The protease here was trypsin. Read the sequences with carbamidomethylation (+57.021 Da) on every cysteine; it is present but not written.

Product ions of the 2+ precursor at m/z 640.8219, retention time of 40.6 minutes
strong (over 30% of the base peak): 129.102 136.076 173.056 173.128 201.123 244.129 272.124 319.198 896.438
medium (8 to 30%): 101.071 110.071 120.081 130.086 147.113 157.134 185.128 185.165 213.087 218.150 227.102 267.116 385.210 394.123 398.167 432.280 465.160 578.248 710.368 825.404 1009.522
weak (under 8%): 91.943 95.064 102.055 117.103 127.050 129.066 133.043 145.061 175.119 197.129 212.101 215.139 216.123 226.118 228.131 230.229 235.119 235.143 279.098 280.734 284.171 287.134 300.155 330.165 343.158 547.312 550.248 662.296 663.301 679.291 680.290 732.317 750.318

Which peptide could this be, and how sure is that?
DGVIADYDITAK 0.99

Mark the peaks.
y1-H2O = 129.102, y1-NH3 = 130.086, Imm-Y = 136.076, a2 = 145.061, y1 = 147.113, internal IA-CO = 157.134, b2 = 173.056, internal IA = 185.128, internal IT-H2O = 197.129, y2-NH3 = 201.123, internal IT = 215.139, y2 = 218.150, a3 = 244.129, b3 = 272.124, internal DY = 279.098, internal IAD = 300.155, y3 = 319.198, internal DIT = 330.165, b4 = 385.210, internal DYD = 394.123, y4 = 432.280, internal ADYD = 465.160, y5 = 547.312, y6 = 710.368, y7 = 825.404, y8 = 896.438, y9 = 1009.522